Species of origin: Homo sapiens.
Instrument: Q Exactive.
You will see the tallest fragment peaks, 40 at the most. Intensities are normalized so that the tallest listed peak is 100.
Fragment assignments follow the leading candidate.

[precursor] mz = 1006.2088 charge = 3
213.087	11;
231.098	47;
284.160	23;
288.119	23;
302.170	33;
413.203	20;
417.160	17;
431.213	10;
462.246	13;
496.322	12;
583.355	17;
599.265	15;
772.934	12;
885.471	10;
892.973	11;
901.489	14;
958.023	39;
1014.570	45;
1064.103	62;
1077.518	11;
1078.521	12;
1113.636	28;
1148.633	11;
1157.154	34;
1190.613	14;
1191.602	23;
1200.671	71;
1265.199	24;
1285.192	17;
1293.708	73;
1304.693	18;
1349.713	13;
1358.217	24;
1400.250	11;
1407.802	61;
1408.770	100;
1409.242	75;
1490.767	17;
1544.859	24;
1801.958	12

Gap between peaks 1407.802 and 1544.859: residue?
With a residue mass of 137.059, histidine (H) matches the gap of 137.057.

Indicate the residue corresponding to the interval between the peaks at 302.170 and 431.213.
Observed difference: 129.043. Matching residue: glutamate (E). Residue mass: 129.043.

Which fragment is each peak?
213.087 = int. TE-H2O; 231.098 = int. TE; 284.160 = b3-H2O; 288.119 = int. TEG; 302.170 = b3; 413.203 = b4-H2O; 417.160 = int. TEGE; 431.213 = b4; 496.322 = y4; 583.355 = y5; 599.265 = b6-H2O; 772.934 = y13^2; 892.973 = y15-NH3^2; 901.489 = y15^2; 958.023 = y16^2; 1014.570 = y17^2; 1064.103 = y18^2; 1113.636 = y19^2; 1148.633 = y20-NH3^2; 1157.154 = y20^2; 1200.671 = y21^2; 1265.199 = y22^2; 1285.192 = y23-NH3^2; 1293.708 = y23^2; 1349.713 = y24-NH3^2; 1358.217 = y24^2; 1407.802 = y12; 1544.859 = y13; 1801.958 = y15

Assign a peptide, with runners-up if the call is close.
TVTEGESSVVLLQEHPC[+57.0215]LVELLSHVLK, 99%

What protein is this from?
Integrator complex assembly factor BRAT1 (BRAT1, Q6PJG6), residues 38 to 64.

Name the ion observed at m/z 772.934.
m/z 772.934 is due to y13^2, that is, the last 13 residues (HPCLVELLSHVLK), charge 2+.

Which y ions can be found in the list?
y4, y5, y12, y13, y15, y16, y17, y18, y19, y20, y21, y22, y23 and y24.